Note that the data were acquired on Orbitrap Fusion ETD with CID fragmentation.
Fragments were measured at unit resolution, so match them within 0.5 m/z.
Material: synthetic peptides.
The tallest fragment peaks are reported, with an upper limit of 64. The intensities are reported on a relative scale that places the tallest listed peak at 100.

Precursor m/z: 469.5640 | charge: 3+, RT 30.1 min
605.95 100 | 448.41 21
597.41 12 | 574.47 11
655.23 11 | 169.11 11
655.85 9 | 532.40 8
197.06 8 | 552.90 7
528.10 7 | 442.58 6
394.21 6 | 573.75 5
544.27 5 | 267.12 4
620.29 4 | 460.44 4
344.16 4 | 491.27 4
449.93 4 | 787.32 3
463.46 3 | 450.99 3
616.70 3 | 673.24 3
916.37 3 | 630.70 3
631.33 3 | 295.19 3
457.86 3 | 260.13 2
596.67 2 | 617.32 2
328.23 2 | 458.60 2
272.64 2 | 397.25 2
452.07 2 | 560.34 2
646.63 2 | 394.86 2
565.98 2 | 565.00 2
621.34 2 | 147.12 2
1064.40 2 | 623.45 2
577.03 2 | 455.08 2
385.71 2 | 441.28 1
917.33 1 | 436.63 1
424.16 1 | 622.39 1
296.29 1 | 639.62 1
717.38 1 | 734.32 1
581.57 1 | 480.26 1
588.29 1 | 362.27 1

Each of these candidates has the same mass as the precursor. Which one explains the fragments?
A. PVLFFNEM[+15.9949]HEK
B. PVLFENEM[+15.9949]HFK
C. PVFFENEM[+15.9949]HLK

C: PVFFENEM[+15.9949]HLK. The b and y ion matches total 7 for A, 5 for B and 20 for C.

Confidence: very strong, 99%
Fragment matches:
260.13 → y2
544.27 → y4
673.24 → y5
787.32 → y6
394.21 → y6^2
916.37 → y7
458.60 → y7^2
532.40 → y8^2
605.95 → y9^2
655.23 → y10^2
197.06 → b2
344.16 → b3
491.27 → b4
620.29 → b5
734.32 → b6
574.47 → b9^2
630.70 → b10^2
328.23 → y5-H2O^2
597.41 → y9-NH3^2
169.11 → a2
621.34 → b5 M+1
917.33 → y7 M+1